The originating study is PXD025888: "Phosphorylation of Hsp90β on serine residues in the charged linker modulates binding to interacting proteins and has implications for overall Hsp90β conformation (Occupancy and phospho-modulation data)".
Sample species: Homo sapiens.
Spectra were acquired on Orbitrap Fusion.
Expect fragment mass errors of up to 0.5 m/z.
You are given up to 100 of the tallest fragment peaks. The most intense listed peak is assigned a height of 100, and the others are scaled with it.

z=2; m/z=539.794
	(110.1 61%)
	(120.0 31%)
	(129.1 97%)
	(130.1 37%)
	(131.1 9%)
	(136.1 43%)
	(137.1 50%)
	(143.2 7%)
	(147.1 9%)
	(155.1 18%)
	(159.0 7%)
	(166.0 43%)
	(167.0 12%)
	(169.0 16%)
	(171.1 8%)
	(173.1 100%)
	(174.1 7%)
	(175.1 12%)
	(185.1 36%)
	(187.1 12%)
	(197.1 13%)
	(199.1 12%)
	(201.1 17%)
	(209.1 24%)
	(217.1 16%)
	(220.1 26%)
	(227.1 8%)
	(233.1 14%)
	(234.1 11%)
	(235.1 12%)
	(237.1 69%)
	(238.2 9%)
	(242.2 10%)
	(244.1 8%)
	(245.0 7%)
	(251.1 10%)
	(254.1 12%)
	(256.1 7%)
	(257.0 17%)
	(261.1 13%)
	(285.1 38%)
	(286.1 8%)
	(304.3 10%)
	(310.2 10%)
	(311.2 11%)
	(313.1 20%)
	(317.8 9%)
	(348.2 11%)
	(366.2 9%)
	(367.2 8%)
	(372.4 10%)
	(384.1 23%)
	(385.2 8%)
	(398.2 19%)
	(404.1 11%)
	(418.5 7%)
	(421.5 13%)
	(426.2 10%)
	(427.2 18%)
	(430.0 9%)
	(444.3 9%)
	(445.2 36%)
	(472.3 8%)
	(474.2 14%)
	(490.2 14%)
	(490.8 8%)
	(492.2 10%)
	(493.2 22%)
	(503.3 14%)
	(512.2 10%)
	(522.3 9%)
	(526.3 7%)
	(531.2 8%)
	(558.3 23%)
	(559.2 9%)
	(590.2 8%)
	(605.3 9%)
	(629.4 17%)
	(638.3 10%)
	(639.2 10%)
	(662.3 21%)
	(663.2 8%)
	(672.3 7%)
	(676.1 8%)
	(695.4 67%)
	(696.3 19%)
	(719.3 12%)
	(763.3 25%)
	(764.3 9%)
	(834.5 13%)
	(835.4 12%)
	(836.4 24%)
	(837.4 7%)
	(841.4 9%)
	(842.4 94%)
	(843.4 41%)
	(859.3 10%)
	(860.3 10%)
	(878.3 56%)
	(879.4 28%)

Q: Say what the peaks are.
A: imm H 110.1, imm F 120.0, imm Y 136.1, y1 185.1, a2 209.1, b2 237.1, y2 or y5(2+) 348.2, b3-H2O or b6(2+) 366.2, b3 384.1, b3 M+1 385.2, y3-H2O 427.2, y3 445.2, y4 558.3, y4 M+1 559.2, y5 695.4, y5 M+1 696.3, y6 842.4, y6 M+1 843.4

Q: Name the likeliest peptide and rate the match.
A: VHFHLPYR[Label:13C(6)15N(4)], 0.99